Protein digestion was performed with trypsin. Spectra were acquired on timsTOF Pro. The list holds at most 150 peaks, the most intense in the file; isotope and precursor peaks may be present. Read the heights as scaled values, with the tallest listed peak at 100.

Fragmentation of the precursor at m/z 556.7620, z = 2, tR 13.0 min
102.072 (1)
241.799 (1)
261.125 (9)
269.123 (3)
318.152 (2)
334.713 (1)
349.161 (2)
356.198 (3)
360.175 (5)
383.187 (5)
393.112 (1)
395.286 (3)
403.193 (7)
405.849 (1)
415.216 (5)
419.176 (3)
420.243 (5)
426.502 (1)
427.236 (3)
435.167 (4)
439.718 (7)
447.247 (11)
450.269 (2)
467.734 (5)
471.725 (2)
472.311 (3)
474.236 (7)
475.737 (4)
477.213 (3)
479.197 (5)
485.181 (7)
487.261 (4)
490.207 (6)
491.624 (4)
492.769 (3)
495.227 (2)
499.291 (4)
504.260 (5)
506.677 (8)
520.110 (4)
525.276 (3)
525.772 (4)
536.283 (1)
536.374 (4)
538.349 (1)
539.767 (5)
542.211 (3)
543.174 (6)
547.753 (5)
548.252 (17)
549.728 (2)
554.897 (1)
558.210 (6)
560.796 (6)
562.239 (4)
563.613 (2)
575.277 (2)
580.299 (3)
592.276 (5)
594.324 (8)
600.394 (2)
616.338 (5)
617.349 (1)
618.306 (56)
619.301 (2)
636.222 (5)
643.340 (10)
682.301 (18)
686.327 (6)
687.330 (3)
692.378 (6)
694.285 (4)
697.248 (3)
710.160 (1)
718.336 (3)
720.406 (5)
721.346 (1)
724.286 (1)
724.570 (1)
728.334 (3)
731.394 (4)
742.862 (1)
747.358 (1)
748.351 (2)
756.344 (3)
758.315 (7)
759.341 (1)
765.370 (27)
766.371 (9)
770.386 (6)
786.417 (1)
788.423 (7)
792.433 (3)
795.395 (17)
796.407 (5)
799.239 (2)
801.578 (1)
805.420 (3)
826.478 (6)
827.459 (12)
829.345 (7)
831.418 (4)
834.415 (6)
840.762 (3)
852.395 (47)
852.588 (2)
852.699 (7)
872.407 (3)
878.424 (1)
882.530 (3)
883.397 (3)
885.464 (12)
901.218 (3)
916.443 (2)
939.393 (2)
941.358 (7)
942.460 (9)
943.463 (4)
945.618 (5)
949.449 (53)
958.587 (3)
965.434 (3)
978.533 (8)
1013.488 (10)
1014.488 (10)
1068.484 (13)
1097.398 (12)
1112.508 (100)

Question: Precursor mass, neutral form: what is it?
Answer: Using (m/z − 1.00728) × 2, the mass is 1111.509 Da.

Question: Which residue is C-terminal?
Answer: R (arginine).

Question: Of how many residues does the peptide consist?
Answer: It has 11 residues.

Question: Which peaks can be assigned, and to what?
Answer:
474.236,y5
618.306,y7 +GS
765.370,y8 +F
383.187,y8(2+)
852.395,y9 +S
949.449,y10 +P
261.125,b2 +YP
495.227,b4 +SF
747.358,y8-H2O
748.351,y8-NH3
477.213,b4-H2O
547.753,precursor-H2O(2+)
548.252,precursor-NH3(2+)
766.371,y8 isotope

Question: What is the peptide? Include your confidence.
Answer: YPSFGSGNAGR, 0.98